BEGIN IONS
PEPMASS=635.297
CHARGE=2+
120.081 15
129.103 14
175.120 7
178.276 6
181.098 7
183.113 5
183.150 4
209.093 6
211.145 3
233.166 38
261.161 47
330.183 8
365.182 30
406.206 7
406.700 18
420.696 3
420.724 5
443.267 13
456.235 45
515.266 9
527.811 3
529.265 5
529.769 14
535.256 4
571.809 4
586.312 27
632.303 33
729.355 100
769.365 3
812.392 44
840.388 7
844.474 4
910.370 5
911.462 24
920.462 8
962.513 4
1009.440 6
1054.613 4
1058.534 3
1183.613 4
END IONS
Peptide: LFVT[Phospho]PPEGSSR [99%]
PTMs: phosphorylation on T4 | Precursor neutral mass: 1268.579 Da | Stretches of unproven order: L1-F2, P6-E7, G8-S10
Annotation: 175.120 y1, 406.206 y4, 632.303 y6, 729.355 y7, 365.182 y7(2+), 910.370 y8, 1009.440 y9, 261.161 b2, 812.392 y8-H3PO4, 406.700 y8-H3PO4(2+), 911.462 y9-H3PO4, 456.235 y9-H3PO4(2+), 1058.534 y10-H3PO4, 529.769 y10-H3PO4(2+), 443.267 b4-H3PO4, 233.166 a2, 586.312 p-H3PO4(2+), 120.081 F immonium

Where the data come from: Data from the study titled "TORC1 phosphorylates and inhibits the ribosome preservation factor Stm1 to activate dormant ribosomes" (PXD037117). Species in the dataset: Saccharomyces cerevisiae and Homo sapiens. Conditions of this sample: extract: phosphopeptides (Fe(III)-IMAC enrichment). Mass spectrometer used: Orbitrap Fusion Lumos.